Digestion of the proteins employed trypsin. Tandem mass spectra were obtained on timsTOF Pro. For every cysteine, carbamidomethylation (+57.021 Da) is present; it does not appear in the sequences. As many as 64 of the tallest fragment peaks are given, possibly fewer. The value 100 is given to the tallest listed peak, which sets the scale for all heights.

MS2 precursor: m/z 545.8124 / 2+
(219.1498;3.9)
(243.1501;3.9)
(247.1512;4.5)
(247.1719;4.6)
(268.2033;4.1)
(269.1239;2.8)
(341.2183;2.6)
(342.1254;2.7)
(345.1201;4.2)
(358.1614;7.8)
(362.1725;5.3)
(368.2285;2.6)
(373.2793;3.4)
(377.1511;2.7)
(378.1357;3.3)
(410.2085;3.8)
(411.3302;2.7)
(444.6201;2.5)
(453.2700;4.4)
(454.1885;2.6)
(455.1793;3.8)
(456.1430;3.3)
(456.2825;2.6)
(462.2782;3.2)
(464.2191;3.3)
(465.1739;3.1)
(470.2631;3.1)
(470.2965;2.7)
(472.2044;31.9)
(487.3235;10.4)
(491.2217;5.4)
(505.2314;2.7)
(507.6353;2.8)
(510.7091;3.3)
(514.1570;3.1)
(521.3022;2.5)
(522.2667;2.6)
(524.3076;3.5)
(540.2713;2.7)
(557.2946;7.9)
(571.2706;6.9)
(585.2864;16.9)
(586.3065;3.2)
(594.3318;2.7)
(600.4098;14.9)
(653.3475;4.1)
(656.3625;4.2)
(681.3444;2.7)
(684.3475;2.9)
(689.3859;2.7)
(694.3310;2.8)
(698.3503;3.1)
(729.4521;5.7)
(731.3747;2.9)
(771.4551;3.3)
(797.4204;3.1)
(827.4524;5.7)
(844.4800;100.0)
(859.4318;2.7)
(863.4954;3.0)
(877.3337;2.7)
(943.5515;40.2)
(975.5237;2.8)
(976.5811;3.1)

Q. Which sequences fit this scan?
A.
- FVDELNILK (firm, 99%)

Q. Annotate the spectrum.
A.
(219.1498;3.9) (a2)
(243.1501;3.9) (?)
(247.1512;4.5) (?)
(247.1719;4.6) (?)
(268.2033;4.1) (?)
(269.1239;2.8) (?)
(341.2183;2.6) (int(LNI))
(342.1254;2.7) (?)
(345.1201;4.2) (?)
(358.1614;7.8) (int(DEL))
(362.1725;5.3) (b3)
(368.2285;2.6) (?)
(373.2793;3.4) (y3)
(377.1511;2.7) (?)
(378.1357;3.3) (?)
(410.2085;3.8) (?)
(411.3302;2.7) (?)
(444.6201;2.5) (?)
(453.2700;4.4) (?)
(454.1885;2.6) (?)
(455.1793;3.8) (?)
(456.1430;3.3) (?)
(456.2825;2.6) (?)
(462.2782;3.2) (?)
(464.2191;3.3) (?)
(465.1739;3.1) (?)
(470.2631;3.1) (int(ELNI))
(470.2965;2.7) (y4-NH3)
(472.2044;31.9) (int(DELN))
(487.3235;10.4) (y4)
(491.2217;5.4) (b4)
(505.2314;2.7) (?)
(507.6353;2.8) (?)
(510.7091;3.3) (?)
(514.1570;3.1) (?)
(521.3022;2.5) (?)
(522.2667;2.6) (?)
(524.3076;3.5) (?)
(540.2713;2.7) (?)
(557.2946;7.9) (?)
(571.2706;6.9) (?)
(585.2864;16.9) (?)
(586.3065;3.2) (?)
(594.3318;2.7) (?)
(600.4098;14.9) (y5)
(653.3475;4.1) (?)
(656.3625;4.2) (?)
(681.3444;2.7) (?)
(684.3475;2.9) (?)
(689.3859;2.7) (?)
(694.3310;2.8) (?)
(698.3503;3.1) (?)
(729.4521;5.7) (y6)
(731.3747;2.9) (?)
(771.4551;3.3) (?)
(797.4204;3.1) (?)
(827.4524;5.7) (y7-NH3)
(844.4800;100.0) (y7)
(859.4318;2.7) (?)
(863.4954;3.0) (?)
(877.3337;2.7) (?)
(943.5515;40.2) (y8)
(975.5237;2.8) (?)
(976.5811;3.1) (?)